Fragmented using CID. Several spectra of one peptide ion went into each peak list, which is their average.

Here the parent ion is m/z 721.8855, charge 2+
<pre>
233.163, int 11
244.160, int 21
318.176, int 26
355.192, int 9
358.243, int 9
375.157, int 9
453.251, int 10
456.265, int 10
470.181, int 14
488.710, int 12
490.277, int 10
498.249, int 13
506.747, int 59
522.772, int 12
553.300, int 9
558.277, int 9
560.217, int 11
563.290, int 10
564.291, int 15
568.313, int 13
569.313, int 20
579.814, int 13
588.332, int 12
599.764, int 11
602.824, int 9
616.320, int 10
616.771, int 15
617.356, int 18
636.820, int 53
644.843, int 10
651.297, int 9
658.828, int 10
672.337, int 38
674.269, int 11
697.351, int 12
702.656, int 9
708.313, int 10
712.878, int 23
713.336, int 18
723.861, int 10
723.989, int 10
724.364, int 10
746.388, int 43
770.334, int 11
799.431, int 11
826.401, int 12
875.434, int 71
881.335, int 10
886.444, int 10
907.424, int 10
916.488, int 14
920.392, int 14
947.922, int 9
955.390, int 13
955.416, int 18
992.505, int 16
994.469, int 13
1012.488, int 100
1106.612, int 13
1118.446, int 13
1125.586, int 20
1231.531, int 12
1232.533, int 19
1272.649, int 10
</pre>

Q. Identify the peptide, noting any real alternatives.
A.
- VAFIHEEEIISR - confident

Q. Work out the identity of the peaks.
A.
y5	617.356
y6 +E	746.388
y7 +E	875.434
y8 +H	1012.488
y8 2+	506.747
y9 +I	1125.586
y9 2+	563.290
y10 +F	1272.649
y10 2+	636.820
y11 2+ +A	672.337
b3 +VAF	318.176
b5 +IH	568.313
b6 +E	697.351
b7 +E	826.401
b8 +E	955.416
y8-H2O	994.469
parent-H2O 2+	712.878

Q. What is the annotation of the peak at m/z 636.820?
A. The peak at m/z 636.820 belongs to y10 2+, i.e. the last 10 residues (FIHEEEIISR), charge 2+.

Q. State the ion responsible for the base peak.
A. The identity of the m/z 1012.488 peak is y8: the last 8 residues (HEEEIISR), charge 1+.

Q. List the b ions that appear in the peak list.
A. b3, b5, b6, b7 and b8.

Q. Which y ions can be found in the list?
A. y5, y6, y7, y8, y9, y10 and y11.